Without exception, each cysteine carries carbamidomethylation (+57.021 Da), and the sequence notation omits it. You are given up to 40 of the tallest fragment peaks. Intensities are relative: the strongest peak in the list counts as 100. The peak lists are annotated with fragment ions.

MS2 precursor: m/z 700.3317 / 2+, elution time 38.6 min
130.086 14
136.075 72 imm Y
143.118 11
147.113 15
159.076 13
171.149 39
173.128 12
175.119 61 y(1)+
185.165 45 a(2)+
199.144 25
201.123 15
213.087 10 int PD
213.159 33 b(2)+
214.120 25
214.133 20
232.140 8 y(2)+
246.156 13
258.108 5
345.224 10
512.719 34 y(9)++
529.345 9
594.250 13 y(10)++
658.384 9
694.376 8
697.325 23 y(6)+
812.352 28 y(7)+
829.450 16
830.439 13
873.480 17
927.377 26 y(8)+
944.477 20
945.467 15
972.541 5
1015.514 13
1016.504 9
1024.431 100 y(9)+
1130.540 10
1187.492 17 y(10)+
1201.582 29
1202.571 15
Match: VLYPDDSSYQGR
Conf.: 99%
Modifications: none | Chemical formula: C61H90N16O22 | Calculated monoisotopic mass: 1398.6416 Da | Mass error: +5.2 ppm | Matched intensity: 54% | Cleavages seen: 7 of 11 | Order not fixed by the main ion series: V1-L2, S7-Q10

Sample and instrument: Digestion: trypsin. Analysis was carried out on Q Exactive.